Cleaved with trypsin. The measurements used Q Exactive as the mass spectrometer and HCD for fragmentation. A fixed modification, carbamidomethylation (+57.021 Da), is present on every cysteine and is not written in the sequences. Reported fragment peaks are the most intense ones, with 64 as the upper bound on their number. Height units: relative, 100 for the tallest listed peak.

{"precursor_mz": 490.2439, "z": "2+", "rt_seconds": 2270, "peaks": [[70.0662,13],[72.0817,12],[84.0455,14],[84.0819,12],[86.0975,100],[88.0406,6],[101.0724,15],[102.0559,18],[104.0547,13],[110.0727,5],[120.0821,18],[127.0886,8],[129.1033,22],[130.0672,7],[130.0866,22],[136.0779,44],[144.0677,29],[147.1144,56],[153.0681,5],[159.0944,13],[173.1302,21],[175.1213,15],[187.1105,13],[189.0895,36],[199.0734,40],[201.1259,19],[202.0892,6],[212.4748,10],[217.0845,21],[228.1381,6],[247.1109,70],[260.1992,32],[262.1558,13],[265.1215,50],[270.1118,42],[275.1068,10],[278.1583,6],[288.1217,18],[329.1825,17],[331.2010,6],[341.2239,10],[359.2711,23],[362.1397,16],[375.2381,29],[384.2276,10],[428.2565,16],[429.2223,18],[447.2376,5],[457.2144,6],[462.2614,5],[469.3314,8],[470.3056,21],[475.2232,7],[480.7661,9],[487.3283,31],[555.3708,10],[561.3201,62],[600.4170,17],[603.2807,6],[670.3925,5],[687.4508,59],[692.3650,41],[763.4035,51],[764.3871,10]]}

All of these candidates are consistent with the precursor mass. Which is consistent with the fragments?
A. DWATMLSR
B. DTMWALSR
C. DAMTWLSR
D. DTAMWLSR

Answer: D
Matched b and y ions stand at 3 for A, 5 for B, 4 for C and 8 for D.

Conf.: confident
Fragment assignments:
- 86.0975: L/I immonium
- 88.0406: a1
- 104.0547: M immonium
- 159.0944: W immonium
- 175.1213: y1
- 189.0895: a2
- 199.0734: b2-H2O
- 217.0845: b2
- 262.1558: y2
- 270.1118: b3-H2O
- 288.1217: b3
- 375.2381: y3
- 561.3201: y4
- 692.3650: y5
- 763.4035: y6